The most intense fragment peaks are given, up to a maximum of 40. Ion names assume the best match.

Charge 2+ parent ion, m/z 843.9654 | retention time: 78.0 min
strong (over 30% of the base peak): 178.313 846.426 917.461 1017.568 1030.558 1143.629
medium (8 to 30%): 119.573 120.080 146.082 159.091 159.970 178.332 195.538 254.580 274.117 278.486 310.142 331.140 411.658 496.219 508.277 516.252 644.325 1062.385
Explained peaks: y7 = 846.426; y8 = 917.461; y9 = 1030.558; y10 = 1143.629
Peptide call: ETISLLLAGIEDERK
Est. probability: 90%
Other possibilities: none in contention
Calculated mass: 1685.9200 Da
Cleavages seen: 4 of 14
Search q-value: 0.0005

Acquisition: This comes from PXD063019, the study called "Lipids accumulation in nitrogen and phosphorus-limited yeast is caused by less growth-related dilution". Species listed for the study: Yarrowia lipolytica and Rhodotorula toruloides. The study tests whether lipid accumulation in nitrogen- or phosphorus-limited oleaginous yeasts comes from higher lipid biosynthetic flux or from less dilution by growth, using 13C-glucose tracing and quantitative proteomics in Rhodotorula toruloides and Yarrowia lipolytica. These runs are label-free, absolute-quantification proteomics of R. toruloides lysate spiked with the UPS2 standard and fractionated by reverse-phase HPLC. Conditions of this sample: strain: IFO0880; material: cells; method: label-free data-dependent acquisition, Orbitrap Fusion Lumos. The digesting enzyme was trypsin. Fragment ions were generated by HCD.